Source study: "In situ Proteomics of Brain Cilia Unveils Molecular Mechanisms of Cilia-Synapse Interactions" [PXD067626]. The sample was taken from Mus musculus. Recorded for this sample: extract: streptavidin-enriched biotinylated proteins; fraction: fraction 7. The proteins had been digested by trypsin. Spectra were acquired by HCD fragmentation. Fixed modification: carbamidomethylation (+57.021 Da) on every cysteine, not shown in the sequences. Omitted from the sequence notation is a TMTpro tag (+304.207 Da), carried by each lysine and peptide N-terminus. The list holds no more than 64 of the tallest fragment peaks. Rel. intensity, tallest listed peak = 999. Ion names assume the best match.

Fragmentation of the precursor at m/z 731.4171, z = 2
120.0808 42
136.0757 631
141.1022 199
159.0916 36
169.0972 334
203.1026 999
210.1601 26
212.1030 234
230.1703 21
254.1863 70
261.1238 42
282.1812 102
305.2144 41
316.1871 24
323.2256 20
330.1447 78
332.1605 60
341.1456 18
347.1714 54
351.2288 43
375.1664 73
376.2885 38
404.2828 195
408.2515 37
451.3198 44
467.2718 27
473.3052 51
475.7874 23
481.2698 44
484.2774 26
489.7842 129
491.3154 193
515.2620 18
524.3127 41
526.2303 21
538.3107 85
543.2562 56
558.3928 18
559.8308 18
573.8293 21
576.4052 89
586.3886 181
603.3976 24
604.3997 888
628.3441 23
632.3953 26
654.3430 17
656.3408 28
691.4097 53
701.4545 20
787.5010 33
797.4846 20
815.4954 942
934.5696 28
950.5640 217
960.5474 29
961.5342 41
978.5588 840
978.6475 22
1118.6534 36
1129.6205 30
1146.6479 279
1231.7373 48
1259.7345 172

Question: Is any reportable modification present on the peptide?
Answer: Nope.

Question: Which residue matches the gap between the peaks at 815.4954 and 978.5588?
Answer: The two peaks differ by 163.0634; this matches tyrosine (Y), residue mass 163.0633.

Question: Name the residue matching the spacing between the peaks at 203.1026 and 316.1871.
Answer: Here the gap is 113.0845, a match for leucine or isoleucine (L/I) with its residue mass of 113.0841.

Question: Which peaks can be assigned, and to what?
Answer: 203.10 [y2+ +PS] | 316.19 [y3+ +I] | 484.28 [y5+ +PA] | 404.28 [b1+ +V] | 491.32 [b2+ +S] | 604.40 [b3+ +L] | 701.45 [b4+ +P] | 815.50 [b5+ +N] | 978.56 [b6+ +Y] | 1146.65 [b8+ +PA] | 1259.73 [b9+ +I] | 473.31 [b2-H2O+] | 586.39 [b3-H2O+] | 797.48 [b5-H2O+] | 960.55 [b6-H2O+] | 961.53 [b6-NH3+] | 1129.62 [b8-NH3+] | 376.29 [a1+] | 576.41 [a3+] | 787.50 [a5+] | 950.56 [a6+] | 1118.65 [a8+] | 1231.74 [a9+] | 141.10 [internal PA-CO] | 169.10 [internal PA] | 212.10 [internal PN] | 261.12 [internal YP] | 282.18 [internal PAI] | 332.16 [internal YPA] | 375.17 [internal PNY] | 543.26 [internal PNYPA] | 656.34 [internal PNYPAI] | 136.08 [Imm-Y] | 305.21 [cleaved tag]

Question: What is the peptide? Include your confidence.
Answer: VSLPNYPAIPS
Certainty: 99%

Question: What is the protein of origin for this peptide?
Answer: Aggrecan core protein (Acan, Q61282), residues 104 to 114.